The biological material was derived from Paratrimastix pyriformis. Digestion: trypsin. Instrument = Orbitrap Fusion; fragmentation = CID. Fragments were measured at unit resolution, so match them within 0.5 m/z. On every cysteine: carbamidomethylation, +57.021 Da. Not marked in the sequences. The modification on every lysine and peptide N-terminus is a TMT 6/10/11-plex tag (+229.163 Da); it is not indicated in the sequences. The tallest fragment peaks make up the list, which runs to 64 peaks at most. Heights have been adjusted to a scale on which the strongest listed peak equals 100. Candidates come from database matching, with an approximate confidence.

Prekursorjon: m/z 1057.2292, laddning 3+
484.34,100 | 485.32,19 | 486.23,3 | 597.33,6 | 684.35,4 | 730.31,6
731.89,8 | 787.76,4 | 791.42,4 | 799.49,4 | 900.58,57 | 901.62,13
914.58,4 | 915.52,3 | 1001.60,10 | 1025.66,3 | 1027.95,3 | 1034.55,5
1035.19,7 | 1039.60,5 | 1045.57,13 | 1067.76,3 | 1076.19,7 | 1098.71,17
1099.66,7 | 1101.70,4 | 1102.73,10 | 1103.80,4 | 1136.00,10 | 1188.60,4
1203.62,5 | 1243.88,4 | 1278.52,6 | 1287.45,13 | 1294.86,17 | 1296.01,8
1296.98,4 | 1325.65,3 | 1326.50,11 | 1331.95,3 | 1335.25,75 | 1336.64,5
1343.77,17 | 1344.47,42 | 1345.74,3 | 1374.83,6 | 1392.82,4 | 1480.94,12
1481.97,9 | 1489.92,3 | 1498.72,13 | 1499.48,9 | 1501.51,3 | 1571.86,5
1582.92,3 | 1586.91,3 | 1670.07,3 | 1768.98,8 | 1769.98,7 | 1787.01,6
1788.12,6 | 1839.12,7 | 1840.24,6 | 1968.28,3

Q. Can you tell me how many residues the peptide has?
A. Length: 28 residues.

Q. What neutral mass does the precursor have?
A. By the relation M = (m/z − 1.00728) × 3, M is 3168.666 Da.

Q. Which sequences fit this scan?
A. LEEEGIPTPVSVTSGLQTTSDDSLPLVR (99%)

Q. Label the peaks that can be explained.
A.
ion	m/z
y4	484.34
y7	799.49
y8	914.58
y9	1001.60
y10	1102.73
y11	1203.62
y22(2+)	1136.00
b6	900.58
b8	1098.71
b10	1294.86
b12	1480.94
b16	1839.12
b22(2+)	1243.88
b23(2+)	1287.45
b24(2+)	1343.77
b27(2+)	1498.72
y15-NH3	1571.86
b18-H2O(2+)	1025.66
b19-H2O(2+)	1076.19
y4 13C	485.32
b6 13C	901.62
y8 13C	915.52
b8 13C	1099.66
y10 13C	1103.80
b10 13C	1296.01
b12 13C	1481.97
b16 13C	1840.24

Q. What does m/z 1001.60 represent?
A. mz=1001.60; ion=y9; description=the last 9 residues (SDDSLPLVR), charge 1+

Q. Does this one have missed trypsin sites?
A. No site was missed.

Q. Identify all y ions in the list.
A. y4, y7, y8, y9, y10, y11 and y22.